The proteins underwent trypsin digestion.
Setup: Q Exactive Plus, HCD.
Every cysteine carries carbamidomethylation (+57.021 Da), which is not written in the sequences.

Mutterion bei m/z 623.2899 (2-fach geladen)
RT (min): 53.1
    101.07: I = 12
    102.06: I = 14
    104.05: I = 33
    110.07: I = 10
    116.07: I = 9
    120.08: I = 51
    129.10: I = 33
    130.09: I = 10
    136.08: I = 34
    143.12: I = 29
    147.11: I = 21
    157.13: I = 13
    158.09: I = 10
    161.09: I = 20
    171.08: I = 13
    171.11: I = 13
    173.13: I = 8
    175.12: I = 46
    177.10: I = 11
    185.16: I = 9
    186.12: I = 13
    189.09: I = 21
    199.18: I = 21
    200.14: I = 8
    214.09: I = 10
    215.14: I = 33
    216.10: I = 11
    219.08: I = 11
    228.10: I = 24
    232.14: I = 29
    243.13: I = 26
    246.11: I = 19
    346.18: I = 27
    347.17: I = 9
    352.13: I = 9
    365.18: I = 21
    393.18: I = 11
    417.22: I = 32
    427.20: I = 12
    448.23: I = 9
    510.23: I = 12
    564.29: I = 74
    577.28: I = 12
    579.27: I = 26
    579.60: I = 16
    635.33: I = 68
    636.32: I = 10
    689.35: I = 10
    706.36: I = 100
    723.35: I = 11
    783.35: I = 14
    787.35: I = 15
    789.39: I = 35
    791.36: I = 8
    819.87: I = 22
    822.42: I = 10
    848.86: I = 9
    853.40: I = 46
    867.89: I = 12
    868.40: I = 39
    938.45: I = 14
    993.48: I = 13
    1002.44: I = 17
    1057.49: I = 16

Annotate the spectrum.
175.12 y1 +R; 346.18 y3 +GN; 417.22 y4 +A; 564.29 y5 +F; 635.33 y6 +A; 706.36 y7 +A; 853.40 y8 +M[+15.9949]; 427.20 y8++; 1057.49 y10 +GF; 189.09 b2 +TS; 246.11 b3 +G; 393.18 b4 +F; 158.09 y1-NH3; 789.39 y8-CH4SO; 171.08 b2-H2O; 228.10 b3-H2O; 161.09 a2; 365.18 a4; 219.08 internal-M[+15.9949]A; 347.17 internal-AFAG; 352.13 internal-GFM[+15.9949]; 104.05 immonium M; 120.08 immonium F

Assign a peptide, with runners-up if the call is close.
1. TSGFM[+15.9949]AAFAGNR: 99%